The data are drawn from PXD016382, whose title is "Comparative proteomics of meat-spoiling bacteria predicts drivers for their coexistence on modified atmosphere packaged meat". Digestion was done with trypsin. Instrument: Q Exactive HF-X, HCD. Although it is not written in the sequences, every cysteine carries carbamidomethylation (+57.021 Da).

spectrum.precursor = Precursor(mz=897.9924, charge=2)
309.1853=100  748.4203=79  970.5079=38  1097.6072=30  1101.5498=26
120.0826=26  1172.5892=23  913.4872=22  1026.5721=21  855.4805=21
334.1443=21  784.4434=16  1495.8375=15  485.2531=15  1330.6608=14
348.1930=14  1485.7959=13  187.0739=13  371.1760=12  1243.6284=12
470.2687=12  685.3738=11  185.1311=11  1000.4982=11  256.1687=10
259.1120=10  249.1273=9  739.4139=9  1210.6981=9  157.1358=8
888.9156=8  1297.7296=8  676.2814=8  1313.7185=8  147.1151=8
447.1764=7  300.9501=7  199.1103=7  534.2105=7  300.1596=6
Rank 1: EGIPTSLAIETSGHAALK [firm]
Mods: none
Chemical formula: C78H131N21O27
Mass error: +10.0 ppm
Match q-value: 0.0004
Precursor neutral mass: 1793.970 Da
Order not shown by the fragments: E1-G2, P4-T5, T11-L17
What each peak is:
147.1151	y(1)
187.0739	b(2)
256.1687	int AAL
300.1596	b(3)
470.2687	int PTSLA
739.4139	y(15)-H2O 2+
748.4203	y(15) 2+
784.4434	y(8)
913.4872	y(9)
1026.5721	y(10)
1097.6072	y(11)
1210.6981	y(12)
1297.7296	y(13)
1495.8375	y(15)